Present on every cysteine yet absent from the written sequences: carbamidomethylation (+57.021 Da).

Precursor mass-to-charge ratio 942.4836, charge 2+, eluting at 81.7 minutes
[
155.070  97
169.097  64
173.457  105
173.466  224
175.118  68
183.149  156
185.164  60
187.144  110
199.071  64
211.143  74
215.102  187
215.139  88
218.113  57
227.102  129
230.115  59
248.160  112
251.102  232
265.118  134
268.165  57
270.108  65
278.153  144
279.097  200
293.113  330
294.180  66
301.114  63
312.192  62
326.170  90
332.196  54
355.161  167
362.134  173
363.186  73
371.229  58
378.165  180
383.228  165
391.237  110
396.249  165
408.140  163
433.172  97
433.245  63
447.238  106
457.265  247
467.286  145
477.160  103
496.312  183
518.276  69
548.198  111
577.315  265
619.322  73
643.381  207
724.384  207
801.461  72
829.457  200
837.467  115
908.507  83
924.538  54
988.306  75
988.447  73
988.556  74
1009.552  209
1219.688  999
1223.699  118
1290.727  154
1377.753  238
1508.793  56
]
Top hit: VDYESAPITALFWIMK, probability 99%
Explained intensity: 46%; Bond coverage: 12 of 15; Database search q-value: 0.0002; Observed mass: 1882.953 Da; Order taken from the database: V1-D2, P7-I8, M15-K16
Explained peaks: 278.153 (y2); 391.237 (y3); 577.315 (y4); 724.384 (y5); 837.467 (y6); 908.507 (y7); 1009.552 (y8); 1219.688 (y10); 1290.727 (y11); 1377.753 (y12); 215.102 (b2); 378.165 (b3); 294.180 (int(PIT-H2O)); 312.192 (int(PIT)); 332.196 (int(ALF)); 383.228 (int(APIT)); 408.140 (int(DYE)); 433.245 (int(TALF)); 447.238 (int(LFW)); 496.312 (int(PITAL)); 518.276 (int(ALFW)); 643.381 (int(PITALF))

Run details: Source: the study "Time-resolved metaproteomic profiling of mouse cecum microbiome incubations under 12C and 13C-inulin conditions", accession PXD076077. Peptides were produced with trypsin as the protease. Fragmentation: HCD; instrument: Orbitrap Fusion.